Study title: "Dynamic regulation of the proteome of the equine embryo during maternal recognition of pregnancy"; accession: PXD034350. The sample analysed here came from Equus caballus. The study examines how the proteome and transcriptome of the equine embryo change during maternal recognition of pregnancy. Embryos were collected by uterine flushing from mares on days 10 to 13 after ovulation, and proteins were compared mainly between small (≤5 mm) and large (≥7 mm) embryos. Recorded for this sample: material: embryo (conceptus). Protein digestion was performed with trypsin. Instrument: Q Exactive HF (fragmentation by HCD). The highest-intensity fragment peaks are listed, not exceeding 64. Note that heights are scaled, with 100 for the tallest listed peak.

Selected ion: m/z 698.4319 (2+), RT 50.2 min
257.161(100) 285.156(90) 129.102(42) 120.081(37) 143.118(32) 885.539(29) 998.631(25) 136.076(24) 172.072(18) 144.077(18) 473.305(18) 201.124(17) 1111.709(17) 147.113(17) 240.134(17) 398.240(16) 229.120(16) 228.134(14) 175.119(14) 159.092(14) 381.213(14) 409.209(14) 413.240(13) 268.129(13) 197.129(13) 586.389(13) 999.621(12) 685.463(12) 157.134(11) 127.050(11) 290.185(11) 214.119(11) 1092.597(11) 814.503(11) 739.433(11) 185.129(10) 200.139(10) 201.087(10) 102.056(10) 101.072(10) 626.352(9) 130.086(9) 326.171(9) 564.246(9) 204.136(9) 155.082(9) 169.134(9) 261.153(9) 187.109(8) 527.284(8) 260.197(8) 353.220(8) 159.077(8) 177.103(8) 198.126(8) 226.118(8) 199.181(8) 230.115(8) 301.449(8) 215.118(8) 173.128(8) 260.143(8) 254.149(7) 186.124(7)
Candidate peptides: {"(cam)-NLLLAEVINVIK": 0.75, "something unlisted": 0.25}
Ion assignments: 102.06 imm E, 129.10 y1-H2O, 130.09 y1-NH3, 144.08 a1, 147.11 y1, 157.13 internal LA-CO, 172.07 b1, 185.13 internal LA, 186.12 internal NV-CO, 200.14 internal IN-CO, 201.09 internal AE, 201.12 internal EV-CO, 214.12 internal NV, 228.13 internal IN, 229.12 internal EV, 257.16 a2, 260.20 y2, 268.13 b2-NH3, 285.16 b2, 381.21 b3-NH3, 398.24 b3, 413.24 internal LAEV, 473.31 y4, 586.39 y5, 685.46 y6, 814.50 y7, 885.54 y8, 998.63 y9, 1111.71 y10